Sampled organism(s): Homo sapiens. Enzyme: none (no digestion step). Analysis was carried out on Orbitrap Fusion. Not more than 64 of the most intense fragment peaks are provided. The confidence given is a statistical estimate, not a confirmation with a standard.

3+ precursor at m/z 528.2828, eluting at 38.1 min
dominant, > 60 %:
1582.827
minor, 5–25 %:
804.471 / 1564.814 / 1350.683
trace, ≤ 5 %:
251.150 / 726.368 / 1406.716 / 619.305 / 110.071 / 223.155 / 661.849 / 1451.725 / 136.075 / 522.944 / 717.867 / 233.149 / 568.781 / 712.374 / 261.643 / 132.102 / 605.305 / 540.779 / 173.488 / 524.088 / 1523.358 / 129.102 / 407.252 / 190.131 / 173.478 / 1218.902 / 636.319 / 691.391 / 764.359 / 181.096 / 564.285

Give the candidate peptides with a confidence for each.
- RLHDESNQRTLTL	secure, 99%

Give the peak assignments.
H immonium = 110.071; y1 = 132.102; y2 = 233.149; b4^2 = 261.643; b3 = 407.252; b9^2 = 568.781; b10^2 = 619.305; b12^2 = 726.368; b11 = 1350.683; b12 = 1451.725; p = 1582.827

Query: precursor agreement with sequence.
Error +2.7 ppm vs. calculated m/z 528.2814.

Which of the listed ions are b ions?
b3, b4, b9, b10, b11 and b12.